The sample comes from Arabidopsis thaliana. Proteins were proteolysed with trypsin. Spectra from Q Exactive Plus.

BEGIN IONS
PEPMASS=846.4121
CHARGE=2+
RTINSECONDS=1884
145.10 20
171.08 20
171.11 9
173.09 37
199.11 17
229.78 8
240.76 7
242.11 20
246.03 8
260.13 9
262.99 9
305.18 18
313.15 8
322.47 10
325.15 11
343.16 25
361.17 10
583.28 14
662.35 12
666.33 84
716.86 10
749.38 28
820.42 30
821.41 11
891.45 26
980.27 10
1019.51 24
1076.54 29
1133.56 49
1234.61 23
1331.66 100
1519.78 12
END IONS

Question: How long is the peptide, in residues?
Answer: Peptide length = 19 residues.

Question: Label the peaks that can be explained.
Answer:
305.18: y3+ +TGK
662.35: y6+ +TQQ
749.38: y7+ +S
820.42: y8+ +A
891.45: y9+ +A
1019.51: y11+ +GA
1076.54: y12+ +G
1133.56: y13+ +G
1234.61: y14+ +T
1331.66: y15+ +P
666.33: y15++
716.86: y16++ +T
173.09: b2+ +TA
260.13: b3+ +S
361.17: b4+ +T
242.11: b3-H2O+
343.16: b4-H2O+
145.10: a2+
171.11: int. TP-CO
199.11: int. TP
313.15: int. PTGG

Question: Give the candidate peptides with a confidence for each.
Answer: TASTPTGGGAAASTQQTGK
Conf.: 99%
Lower-ranked matches: none close

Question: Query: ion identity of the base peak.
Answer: The signal at m/z 1331.66 is annotated y15+: the last 15 residues (PTGGGAAASTQQTGK), charge 1+.

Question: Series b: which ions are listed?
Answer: b2, b3 and b4.